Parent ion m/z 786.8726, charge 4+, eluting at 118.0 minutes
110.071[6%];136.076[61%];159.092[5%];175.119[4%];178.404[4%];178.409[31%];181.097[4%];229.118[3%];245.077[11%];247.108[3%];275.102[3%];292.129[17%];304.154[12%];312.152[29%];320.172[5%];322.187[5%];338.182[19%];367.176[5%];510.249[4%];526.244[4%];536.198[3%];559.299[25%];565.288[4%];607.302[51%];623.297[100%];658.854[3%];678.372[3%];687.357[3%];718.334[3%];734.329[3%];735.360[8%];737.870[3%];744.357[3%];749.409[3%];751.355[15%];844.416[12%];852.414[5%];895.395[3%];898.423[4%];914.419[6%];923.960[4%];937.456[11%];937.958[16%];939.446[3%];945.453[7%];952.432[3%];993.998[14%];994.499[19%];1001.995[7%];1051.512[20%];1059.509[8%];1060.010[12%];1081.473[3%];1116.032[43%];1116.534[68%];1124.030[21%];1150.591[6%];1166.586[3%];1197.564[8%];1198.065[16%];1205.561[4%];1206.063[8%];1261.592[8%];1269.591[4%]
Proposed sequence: SIHPMDGSLLVWHVDWLDEYQP[+15.9949]GMFR (45%); or SIHPMDGSLLVWHVDWLDEYQPGM[+15.9949]FR (20%); or SIHPMDGSLLVWHVDW[+15.9949]LDEYQPGMFR (10%); or SIHPMDGSLLVW[+15.9949]HVDWLDEYQPGMFR (10%)
Too few site-determining ions to place the modification firmly.
Neutral mass: 3143.461 Da
Peaks accounted for, taking the likeliest candidate:
623.297: y5
1116.534: b19++ 13C
136.076: immonium Y
1116.032: b19++
312.152: y5++
994.499: b17++ 13C
338.182: b3
292.129: internal YQ
1198.065: b20++ 13C
937.958: b16++ 13C
751.355: y6
993.998: b17++
844.416: b15++
937.456: b16++
245.077: internal DE
1197.564: b20++
1261.592: b21++
1150.591: b11
110.071: immonium H
914.419: y7
320.172: b3-H2O
159.092: immonium W
322.187: y2
510.249: y4
175.119: y1
229.118: internal LD
734.329: y6-NH3
744.357: b19+++
536.198: internal DEYQ

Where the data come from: The sample was sourced from Homo sapiens. Conditions of this sample: strain: U2OS; material: cells; genotype: DMXL1-mNeonGreen tagged; extract: anti-mNeonGreen immunoprecipitate, DSSO cross-linked peptides. Proteolytic enzyme: trypsin. Instrument and fragmentation method: Orbitrap Fusion Lumos, HCD.